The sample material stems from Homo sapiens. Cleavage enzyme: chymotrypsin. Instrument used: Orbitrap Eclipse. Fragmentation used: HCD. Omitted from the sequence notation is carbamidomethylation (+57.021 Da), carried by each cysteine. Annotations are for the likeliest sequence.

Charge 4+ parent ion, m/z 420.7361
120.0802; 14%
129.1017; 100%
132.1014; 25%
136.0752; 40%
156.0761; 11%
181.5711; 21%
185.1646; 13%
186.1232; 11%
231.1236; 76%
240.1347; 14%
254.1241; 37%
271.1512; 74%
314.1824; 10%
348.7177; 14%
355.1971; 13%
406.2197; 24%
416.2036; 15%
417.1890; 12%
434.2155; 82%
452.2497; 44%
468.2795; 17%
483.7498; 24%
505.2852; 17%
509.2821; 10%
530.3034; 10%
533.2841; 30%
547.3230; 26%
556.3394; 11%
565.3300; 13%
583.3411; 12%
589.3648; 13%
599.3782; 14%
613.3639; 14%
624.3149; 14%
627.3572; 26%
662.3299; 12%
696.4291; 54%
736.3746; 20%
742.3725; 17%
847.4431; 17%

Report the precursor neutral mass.
That works out to 1678.915 Da: (m/z − 1.00728) × 4.

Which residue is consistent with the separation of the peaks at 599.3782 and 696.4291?
The gap is 97.0509, which matches proline (P), residue mass 97.0528.

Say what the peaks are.
132.1014 y1, 599.3782 y5, 696.4291 y6, 348.7177 y6 2+, 271.1512 b2, 434.2155 b3, 533.2841 b4, 662.3299 b5, 847.4431 b7, 254.1241 b2-NH3, 416.2036 b3-H2O, 417.1890 b3-NH3, 483.7498 b8-H2O 2+, 406.2197 a3, 505.2852 a4, 186.1232 int(GK), 355.1971 int(PEK), 452.2497 int(PPEK), 468.2795 int(PEKL), 136.0752 imm(Y)

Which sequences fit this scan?
NRYVEGKHPPEKLL
Posterior probability: 0.99

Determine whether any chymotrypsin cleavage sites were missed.
2 found, after Y3 and L13.

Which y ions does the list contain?
y1, y5 and y6.

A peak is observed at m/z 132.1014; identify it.
What appears at m/z 132.1014 is y1, namely the last residue (L), charge 1+.

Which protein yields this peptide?
Heat shock 70 kDa protein 12A (HSPA12A, O43301), residues 543 to 556.